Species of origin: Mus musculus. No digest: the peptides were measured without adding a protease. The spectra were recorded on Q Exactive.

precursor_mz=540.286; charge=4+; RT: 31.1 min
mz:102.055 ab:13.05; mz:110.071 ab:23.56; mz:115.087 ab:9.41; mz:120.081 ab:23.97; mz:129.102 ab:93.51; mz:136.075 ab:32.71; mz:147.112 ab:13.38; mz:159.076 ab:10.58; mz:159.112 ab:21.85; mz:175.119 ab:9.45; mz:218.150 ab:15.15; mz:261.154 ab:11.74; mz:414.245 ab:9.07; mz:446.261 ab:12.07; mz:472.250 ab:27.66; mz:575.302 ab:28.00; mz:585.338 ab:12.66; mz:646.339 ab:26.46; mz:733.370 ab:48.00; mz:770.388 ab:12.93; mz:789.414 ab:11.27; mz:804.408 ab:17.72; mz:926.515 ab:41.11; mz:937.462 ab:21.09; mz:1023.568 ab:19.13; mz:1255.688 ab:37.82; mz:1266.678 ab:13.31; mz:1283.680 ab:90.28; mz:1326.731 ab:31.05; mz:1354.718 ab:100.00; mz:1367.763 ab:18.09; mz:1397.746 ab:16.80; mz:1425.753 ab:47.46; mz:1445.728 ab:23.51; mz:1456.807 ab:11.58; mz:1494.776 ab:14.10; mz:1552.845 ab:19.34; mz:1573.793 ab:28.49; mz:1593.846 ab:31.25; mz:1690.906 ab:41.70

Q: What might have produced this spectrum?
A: KSQGAIQGRPPYAASAEEVAK
Est. probability: 0.99

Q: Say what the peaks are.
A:
102.055,immonium E
129.102,y1-H2O
136.075,immonium Y
147.112,y1
159.076,AS internal
159.112,y3++
218.150,y2
446.261,y4
472.250,b5
575.302,y5
585.338,b6
646.339,y6
733.370,y7
804.408,y8
926.515,b9
1023.568,b10
1255.688,a12
1283.680,b12
1326.731,a13
1354.718,b13
1425.753,b14
1445.728,y14
1494.776,b15-H2O
1573.793,y15

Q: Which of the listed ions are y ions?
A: y1, y2, y3, y4, y5, y6, y7, y8, y14 and y15.